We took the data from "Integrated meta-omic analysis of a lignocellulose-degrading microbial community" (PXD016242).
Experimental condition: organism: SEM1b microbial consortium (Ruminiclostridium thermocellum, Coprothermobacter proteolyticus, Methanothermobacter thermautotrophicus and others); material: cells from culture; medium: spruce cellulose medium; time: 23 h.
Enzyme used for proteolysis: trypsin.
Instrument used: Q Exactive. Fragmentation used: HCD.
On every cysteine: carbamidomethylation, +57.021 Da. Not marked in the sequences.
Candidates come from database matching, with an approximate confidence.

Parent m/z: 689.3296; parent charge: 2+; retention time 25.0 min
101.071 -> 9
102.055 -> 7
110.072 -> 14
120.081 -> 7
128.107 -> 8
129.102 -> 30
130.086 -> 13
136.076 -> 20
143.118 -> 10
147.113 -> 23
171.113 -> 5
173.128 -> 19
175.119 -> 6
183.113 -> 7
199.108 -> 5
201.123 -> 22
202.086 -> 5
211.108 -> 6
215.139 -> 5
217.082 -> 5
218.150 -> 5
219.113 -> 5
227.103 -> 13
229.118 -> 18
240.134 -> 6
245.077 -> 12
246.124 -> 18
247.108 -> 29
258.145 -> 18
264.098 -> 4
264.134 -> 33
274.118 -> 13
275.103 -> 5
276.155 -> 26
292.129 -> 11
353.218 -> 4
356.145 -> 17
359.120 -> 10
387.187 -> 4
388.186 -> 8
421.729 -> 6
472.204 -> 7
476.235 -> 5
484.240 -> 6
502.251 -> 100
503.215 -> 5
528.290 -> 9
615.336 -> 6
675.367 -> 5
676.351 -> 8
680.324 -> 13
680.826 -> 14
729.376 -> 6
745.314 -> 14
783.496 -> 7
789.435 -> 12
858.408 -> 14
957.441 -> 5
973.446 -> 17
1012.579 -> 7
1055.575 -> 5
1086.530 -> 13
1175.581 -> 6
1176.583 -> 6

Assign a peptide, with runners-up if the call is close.
QYLDENIPEEK
Reliability: confident, 99%
Other contenders: none in contention

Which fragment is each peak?
a1 (101.07); imm E (102.06); y1-H2O (129.10); y1-NH3 (130.09); imm Y (136.08); y1 (147.11); int. PE-CO (199.11); int. LD-CO (201.12); int. DE-CO (217.08); int. PE (227.10); int. LD (229.12); int. DE (245.08); y2-H2O (258.15); a2 (264.13); b2-H2O (274.12); b2-NH3 (275.10); y2 (276.16); b2 (292.13); int. PEE (356.15); int. DEN (359.12); y3-H2O (387.19); b3-NH3 (388.19); int. LDEN (472.20); y4-H2O (484.24); y4 (502.25); b4-NH3 (503.22); y5 (615.34); parent-H2O(2+) (680.32); parent-H2O(2+) iso1 (680.83); y6 (729.38); b6-H2O (745.31); y9 (1086.53)

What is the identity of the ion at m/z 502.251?
The signal at m/z 502.251 is annotated y4: the last 4 residues (PEEK), charge 1+.

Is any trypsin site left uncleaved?
There are none.

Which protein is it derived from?
Lipoprotein (Cthe_1098, A3DEF1, Acetivibrio thermocellus), residues 243 to 253.